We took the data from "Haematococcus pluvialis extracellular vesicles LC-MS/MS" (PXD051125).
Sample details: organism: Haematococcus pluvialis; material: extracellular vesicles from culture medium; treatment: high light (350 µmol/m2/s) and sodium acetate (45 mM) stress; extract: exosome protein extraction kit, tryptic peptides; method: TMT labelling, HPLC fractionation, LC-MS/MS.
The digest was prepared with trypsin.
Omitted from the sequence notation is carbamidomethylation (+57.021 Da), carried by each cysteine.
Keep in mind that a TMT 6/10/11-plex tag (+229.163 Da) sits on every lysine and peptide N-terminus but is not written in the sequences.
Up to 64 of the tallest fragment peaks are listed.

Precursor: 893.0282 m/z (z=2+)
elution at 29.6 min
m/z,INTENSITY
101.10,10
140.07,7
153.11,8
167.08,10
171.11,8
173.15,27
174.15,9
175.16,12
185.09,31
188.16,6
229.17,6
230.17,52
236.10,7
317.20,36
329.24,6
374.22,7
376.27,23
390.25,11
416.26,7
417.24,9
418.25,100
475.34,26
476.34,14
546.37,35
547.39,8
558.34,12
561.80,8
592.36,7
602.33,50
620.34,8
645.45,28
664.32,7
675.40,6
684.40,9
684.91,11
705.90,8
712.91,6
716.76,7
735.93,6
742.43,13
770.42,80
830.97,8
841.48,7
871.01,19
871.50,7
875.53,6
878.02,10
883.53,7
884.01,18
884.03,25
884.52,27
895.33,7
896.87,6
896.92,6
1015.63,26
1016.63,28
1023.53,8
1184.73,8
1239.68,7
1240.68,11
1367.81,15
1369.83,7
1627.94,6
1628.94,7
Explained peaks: y1 (376.27), y2 (475.34), y3 (546.37), y4 (645.45), y8 (1015.63), y10++ (592.36), y12 (1367.81), y12++ (684.40), b1 (317.20), b2 (418.25), b4 (602.33), b6 (770.42), b11 (1239.68), y12-H2O++ (675.40), b9-H2O (1023.53), a2 (390.25), a6 (742.43), p-H2O++ (884.03), p-NH3++ (884.52), int. PS-H2O (167.08), int. VA (171.11), int. PS (185.09), intact tag (230.17), y12++ M+1 (684.91), y8 M+1 (1016.63), b11 M+1 (1240.68)
Candidate: STPSPAPSSVVAVK - 99%
PTMs: only the fixed ones
Monoisotopic mass: 1784.0449 Da
Precursor mass error: -1.7 ppm
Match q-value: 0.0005
Protein: Uncharacterized protein (HaLaN_11070, A0A699Z700)
Precursor neutral mass: 1784.042 Da